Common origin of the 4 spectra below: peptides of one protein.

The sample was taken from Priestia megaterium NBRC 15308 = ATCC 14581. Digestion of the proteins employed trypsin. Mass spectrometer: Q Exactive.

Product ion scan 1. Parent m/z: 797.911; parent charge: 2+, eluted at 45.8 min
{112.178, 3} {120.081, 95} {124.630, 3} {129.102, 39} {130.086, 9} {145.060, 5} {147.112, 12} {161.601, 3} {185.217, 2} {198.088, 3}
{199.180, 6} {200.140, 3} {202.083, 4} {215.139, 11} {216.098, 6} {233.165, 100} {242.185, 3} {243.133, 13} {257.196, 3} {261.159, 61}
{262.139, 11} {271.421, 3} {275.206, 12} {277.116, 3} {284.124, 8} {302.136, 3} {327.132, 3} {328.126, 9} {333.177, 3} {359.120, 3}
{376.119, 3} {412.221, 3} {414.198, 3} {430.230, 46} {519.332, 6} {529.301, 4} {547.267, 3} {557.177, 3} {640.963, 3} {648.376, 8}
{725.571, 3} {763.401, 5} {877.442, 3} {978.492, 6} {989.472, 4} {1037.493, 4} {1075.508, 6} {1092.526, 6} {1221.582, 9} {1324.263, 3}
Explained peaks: 120.081 [imm F]; 129.102 [y1-H2O+]; 130.086 [y1-NH3+]; 147.112 [y1+]; 198.088 [internal-NT-H2O]; 215.139 [internal-IE-CO]; 216.098 [internal-NT]; 233.165 [a2+]; 242.185 [internal-IK]; 243.133 [internal-IE]; 257.196 [y2-H2O+]; 261.159 [b2+]; 275.206 [y2+]; 359.120 [internal-NDE]; 376.119 [internal-DEM]; 519.332 [y4+]; 648.376 [y5+]; 763.401 [y6+]; 877.442 [y7+]; 978.492 [y8+]; 1075.508 [y9-NH3+]; 1092.526 [y9+]; 1221.582 [y10+]
Peptide candidates:
1. FLIENTNDEMIKK, probability 0.99

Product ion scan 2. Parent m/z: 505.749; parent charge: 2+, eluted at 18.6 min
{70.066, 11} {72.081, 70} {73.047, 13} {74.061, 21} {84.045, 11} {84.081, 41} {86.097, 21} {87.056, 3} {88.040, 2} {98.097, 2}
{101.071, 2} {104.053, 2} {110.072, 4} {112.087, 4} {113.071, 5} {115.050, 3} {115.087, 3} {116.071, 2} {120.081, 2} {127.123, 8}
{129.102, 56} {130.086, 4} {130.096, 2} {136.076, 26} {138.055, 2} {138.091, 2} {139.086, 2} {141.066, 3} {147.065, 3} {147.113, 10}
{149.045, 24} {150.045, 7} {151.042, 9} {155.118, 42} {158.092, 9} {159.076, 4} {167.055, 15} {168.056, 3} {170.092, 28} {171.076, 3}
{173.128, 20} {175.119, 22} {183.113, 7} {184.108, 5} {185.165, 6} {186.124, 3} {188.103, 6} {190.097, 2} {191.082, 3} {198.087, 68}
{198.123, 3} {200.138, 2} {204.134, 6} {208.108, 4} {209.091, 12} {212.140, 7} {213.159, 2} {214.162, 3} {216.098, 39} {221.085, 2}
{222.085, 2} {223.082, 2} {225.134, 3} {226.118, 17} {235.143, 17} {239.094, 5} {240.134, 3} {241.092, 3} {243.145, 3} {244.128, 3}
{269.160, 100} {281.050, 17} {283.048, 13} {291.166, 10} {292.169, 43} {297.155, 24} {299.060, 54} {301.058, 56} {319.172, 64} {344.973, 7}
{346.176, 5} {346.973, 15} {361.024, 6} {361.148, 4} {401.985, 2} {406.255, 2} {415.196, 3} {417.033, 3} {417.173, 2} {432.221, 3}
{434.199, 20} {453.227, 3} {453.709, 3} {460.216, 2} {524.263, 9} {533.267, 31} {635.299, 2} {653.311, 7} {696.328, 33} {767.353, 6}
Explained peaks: 72.081 [imm V]; 74.061 [imm T]; 87.056 [a2+]; 88.040 [imm D]; 112.087 [imm R-NH3]; 115.050 [b2+]; 136.076 [imm Y]; 158.092 [y1-NH3+]; 175.119 [y1+]; 188.103 [a3+]; 198.087 [b3-H2O+]; 216.098 [b3+]; 297.155 [b4-H2O+]; 319.172 [y3+]; 417.173 [y4-NH3+]; 434.199 [y4+]; 460.216 [b5-H2O+]; 533.267 [y5+]; 696.328 [y6+]
Peptide candidates:
1. GGTVYVDGSR, probability 0.99
Likely interfering peptide: DKNEAMFR, charge 2, m/z 505.74; its peaks: 244.128 [b2+]; 453.227 [y3+]; 524.263 [y4+]; 653.311 [y5+]; 767.353 [y6+]

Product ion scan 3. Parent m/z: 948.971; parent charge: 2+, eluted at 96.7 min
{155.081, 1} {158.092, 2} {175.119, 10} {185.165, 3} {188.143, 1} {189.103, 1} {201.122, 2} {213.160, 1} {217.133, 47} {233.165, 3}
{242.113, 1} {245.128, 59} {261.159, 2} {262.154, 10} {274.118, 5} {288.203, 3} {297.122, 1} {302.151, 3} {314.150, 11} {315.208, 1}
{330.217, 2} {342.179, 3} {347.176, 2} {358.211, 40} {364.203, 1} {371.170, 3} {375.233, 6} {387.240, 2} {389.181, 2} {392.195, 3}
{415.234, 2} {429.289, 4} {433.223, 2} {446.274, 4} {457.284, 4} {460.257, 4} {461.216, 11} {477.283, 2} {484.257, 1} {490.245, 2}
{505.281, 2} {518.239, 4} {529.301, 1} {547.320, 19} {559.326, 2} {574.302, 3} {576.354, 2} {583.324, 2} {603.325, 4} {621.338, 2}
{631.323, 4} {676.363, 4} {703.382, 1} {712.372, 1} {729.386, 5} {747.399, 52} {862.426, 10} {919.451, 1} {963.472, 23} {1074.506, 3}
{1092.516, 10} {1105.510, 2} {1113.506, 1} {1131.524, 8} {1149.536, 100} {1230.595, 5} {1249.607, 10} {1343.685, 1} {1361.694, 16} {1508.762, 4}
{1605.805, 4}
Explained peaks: 158.092 [y1-NH3+]; 175.119 [y1+]; 185.165 [internal-LV-CO]; 201.122 [internal-SL]; 213.160 [internal-LV]; 217.133 [internal-FP-CO]; 233.165 [internal-FL-CO]; 245.128 [internal-FP]; 261.159 [internal-FL]; 274.118 [b3-H2O+]; 288.203 [y2+]; 358.211 [y3-NH3+]; 371.170 [b4-H2O+]; 375.233 [y3+]; 389.181 [b4+]; 392.195 [internal-FPF]; 446.274 [y4+]; 457.284 [internal-PFLV]; 505.281 [internal-FPFL]; 518.239 [b5-H2O+]; 547.320 [y5+]; 631.323 [b6-H2O+]; 676.363 [y6+]; 729.386 [y7-H2O+]; 747.399 [y7+]; 862.426 [y8+]; 963.472 [y9+]; 1074.506 [y10-H2O+]; 1092.516 [y10+]; 1131.524 [y11-H2O+]; 1149.536 [y11+]; 1230.595 [y12-H2O+]; 1343.685 [y13-H2O+]; 1361.694 [y13+]; 1508.762 [y14+]; 1605.805 [y15+]
Peptide candidates:
1. GSFPFLVGETDAETASLR, probability 0.99

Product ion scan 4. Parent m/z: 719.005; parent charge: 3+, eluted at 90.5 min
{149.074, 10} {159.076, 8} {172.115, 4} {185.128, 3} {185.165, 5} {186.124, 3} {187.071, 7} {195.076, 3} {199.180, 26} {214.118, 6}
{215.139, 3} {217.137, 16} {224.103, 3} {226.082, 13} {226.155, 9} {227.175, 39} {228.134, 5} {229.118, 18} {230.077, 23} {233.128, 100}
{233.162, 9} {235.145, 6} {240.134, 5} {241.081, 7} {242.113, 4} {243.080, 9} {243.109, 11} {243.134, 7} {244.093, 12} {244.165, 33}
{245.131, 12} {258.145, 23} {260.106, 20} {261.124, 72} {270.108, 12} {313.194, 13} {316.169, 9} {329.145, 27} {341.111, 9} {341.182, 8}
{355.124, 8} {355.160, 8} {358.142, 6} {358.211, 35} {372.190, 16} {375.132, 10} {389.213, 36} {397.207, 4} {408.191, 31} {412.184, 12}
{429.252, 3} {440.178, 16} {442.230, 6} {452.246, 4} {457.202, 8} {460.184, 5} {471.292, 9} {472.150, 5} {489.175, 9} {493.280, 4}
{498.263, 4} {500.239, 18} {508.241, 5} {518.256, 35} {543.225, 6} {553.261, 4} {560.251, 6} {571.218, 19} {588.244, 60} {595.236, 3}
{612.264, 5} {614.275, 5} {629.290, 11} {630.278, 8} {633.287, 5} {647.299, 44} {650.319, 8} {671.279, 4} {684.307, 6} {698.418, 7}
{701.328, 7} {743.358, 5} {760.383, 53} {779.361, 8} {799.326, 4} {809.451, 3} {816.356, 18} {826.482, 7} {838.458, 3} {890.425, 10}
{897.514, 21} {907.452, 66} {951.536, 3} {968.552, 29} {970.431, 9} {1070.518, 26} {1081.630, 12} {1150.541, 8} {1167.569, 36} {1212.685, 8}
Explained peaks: 243.080 [b2-NH3+]; 258.145 [y2-NH3+]; 260.106 [b2+]; 329.145 [internal-DNV]; 372.190 [y3-NH3+]; 375.132 [b3+]; 389.213 [y3+]; 408.191 [internal-PYF]; 442.230 [internal-DNVI]; 457.202 [internal-QDNV]; 472.150 [b4-NH3+]; 489.175 [b4+]; 518.256 [y4+]; 553.261 [internal-YFLE]; 560.251 [a5+]; 571.218 [b5-NH3+]; 588.244 [b5+]; 629.290 [y5-H2O+]; 630.278 [y5-NH3+]; 647.299 [y5+]; 650.319 [internal-PYFLE]; 684.307 [b6-NH3+]; 701.328 [b6+]; 743.358 [y6-NH3+]; 760.383 [y6+]; 779.361 [internal-PYFLEE]; 799.326 [b7-NH3+]; 816.356 [b7+]; 890.425 [y7-NH3+]; 907.452 [y7+]; 970.431 [b9-H2O+]; 1070.518 [y8+]; 1150.541 [y9-NH3+]; 1167.569 [y9+]
Peptide candidates:
1. MQDNVIDATPYFLEENQK, probability 0.99

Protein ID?
Vitamin B12-dependent ribonucleotide reductase (BG04_1397, A0A0B6AQI5).

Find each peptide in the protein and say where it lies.
FLIENTNDEMIKK (27-39), MQDNVIDATPYFLEENQK (256-273), GSFPFLVGETDAETASLR (331-348), GGTVYVDGSR (496-505).

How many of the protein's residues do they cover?
Coverage: 59 of 586 residues, 10%.